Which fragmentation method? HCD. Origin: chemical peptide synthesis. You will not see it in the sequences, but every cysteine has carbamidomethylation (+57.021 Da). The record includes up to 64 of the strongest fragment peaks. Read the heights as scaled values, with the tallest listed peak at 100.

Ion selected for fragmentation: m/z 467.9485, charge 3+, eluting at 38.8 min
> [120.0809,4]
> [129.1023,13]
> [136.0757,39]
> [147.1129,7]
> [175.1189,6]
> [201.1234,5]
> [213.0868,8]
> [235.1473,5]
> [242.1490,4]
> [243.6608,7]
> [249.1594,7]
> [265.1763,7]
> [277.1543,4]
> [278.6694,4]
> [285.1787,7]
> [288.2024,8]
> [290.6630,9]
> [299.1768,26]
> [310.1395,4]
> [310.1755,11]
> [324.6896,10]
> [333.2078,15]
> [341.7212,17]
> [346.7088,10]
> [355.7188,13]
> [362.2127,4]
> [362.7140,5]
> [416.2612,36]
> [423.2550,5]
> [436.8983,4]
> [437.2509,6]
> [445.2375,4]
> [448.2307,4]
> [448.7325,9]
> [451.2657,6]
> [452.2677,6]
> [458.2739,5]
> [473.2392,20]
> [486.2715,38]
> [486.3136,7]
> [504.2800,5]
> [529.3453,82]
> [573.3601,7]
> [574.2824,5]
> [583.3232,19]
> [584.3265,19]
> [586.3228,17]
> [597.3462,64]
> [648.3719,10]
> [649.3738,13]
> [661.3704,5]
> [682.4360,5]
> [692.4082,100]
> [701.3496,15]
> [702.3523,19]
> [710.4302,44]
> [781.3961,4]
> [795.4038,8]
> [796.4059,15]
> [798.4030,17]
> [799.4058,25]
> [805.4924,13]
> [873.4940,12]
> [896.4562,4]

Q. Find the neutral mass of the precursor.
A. The m/z less the proton mass (1.00728), all multiplied by 3, is 1400.824 Da.

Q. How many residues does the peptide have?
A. Residue count: 11.

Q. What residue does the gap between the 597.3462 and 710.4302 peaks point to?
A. The residue matching the gap of 113.0840 is leucine or isoleucine (L/I), residue mass 113.0841.

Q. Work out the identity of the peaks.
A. immonium Y at 136.0757; y1 at 175.1189; b4++ at 235.1473; int(LQ) at 242.1490; int(LY-CO) at 249.1594; y4++ at 265.1763; int(LY) at 277.1543; y2 at 288.2024; b5-NH3++ at 290.6630; b5++ at 299.1768; y5++ at 346.7088; b6++ at 355.7188; y3 at 416.2612; b7++ at 437.2509; y4 at 529.3453; b5 at 597.3462; a6 at 682.4360; y5 at 692.4082; b6 at 710.4302; y6 at 805.4924; b7 at 873.4940

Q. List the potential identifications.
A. ARLQQLYLQLR
ID confidence: secure

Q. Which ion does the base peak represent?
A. The m/z 692.4082 peak is y5, meaning the last 5 residues (YLQLR), charge 1+.

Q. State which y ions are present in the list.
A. y1, y2, y3, y4, y5 and y6.